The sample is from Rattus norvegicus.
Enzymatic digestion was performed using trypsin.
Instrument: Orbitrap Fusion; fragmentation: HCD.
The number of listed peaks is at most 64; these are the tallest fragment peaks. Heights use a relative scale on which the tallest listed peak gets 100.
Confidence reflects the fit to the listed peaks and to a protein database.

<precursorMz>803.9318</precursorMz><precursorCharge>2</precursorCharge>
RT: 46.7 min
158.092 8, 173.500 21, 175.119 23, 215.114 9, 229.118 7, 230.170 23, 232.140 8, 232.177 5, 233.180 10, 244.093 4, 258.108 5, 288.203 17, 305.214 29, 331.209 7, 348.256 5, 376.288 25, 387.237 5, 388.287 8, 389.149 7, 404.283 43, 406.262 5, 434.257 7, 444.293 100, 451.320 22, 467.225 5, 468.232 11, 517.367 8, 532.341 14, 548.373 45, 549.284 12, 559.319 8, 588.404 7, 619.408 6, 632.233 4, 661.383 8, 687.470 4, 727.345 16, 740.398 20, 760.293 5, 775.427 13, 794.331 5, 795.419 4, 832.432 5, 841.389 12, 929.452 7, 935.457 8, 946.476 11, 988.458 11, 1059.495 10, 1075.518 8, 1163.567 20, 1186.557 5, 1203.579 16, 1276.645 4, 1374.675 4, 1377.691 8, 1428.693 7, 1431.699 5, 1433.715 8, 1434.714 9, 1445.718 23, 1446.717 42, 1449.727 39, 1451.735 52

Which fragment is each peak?
175.119: y1 +R | 232.140: y2 +G | 331.209: y3 +V | 444.293: y4 +L | 559.319: y5 +D | 832.432: y7 +C[Carbamidomethyl]I | 946.476: y8 +N | 1075.518: y9 +E | 1203.579: y10 +Q | 404.283: b1 +[TMTpro]-V | 532.341: b2 +Q | 661.383: b3 +E | 775.427: b4 +N | 935.457: b5 +C[Carbamidomethyl] | 1163.567: b7 +ID | 1276.645: b8 +L | 158.092: y1-NH3 | 215.114: y2-NH3 | 929.452: y8-NH3 | 1186.557: y10-NH3 | 376.288: a1 | 795.419: precursor-NH3 2+ | 389.149: internal-C[Carbamidomethyl]ID | 305.214: cleaved tag

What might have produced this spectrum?
- [TMTpro]-VQENC[Carbamidomethyl]IDLVGR, probability 99%